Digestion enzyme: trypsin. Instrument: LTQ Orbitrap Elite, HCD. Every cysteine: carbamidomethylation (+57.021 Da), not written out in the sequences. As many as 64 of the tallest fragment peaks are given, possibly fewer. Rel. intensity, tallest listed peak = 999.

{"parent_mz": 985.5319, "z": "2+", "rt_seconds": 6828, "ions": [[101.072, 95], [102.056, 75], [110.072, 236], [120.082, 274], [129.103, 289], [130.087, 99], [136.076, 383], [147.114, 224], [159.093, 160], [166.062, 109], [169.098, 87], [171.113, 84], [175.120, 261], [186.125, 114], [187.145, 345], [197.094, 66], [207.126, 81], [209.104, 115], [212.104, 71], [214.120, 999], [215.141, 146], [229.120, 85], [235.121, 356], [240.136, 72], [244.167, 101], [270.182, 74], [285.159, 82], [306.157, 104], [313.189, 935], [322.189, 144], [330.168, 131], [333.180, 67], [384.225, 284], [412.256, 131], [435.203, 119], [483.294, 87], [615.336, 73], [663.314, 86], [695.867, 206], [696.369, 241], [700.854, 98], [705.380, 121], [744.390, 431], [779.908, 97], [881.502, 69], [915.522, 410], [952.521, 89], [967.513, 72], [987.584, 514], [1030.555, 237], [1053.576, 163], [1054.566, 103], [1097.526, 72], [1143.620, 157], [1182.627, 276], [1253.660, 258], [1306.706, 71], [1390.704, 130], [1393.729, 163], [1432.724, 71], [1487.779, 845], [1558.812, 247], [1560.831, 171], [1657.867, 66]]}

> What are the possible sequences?
VNVVAPHAETAMTLTIFR, probability 99%

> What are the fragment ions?
Imm-E = 102.056 | Imm-H = 110.072 | Imm-F = 120.082 | int AP = 169.098 | int VA = 171.113 | y1 = 175.120 | a2 = 186.125 | int TL-28 = 187.145 | b2-17 = 197.094 | int PH-28 = 207.126 | int HA = 209.104 | b2 = 214.120 | int TL = 215.141 | int PH = 235.121 | int VVA = 270.182 | int APH = 306.157 | b3 = 313.189 | y2 = 322.189 | int NVVA = 384.225 | b4 = 412.256 | int PHAE = 435.203 | b5 = 483.294 | y12^2+ = 695.867 | y12^2+ M+1 = 696.369 | y13^2+ = 744.390 | y14^2+ = 779.908 | y7 = 881.502 | y8 = 952.521 | y9 = 1053.576 | y10 = 1182.627 | y11 = 1253.660 | y12 = 1390.704 | y13 = 1487.779 | y14 = 1558.812 | y15 = 1657.867

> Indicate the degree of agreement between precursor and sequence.
The calculated m/z equals 985.5300; accordingly, the error equals +1.9 ppm.

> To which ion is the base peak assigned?
The ion observed at m/z 214.120 is b2. It represents the first 2 residues (VN), charge 1+.

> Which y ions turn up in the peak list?
y1, y2, y7, y8, y9, y10, y11, y12, y13, y14 and y15.

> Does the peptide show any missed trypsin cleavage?
None were missed.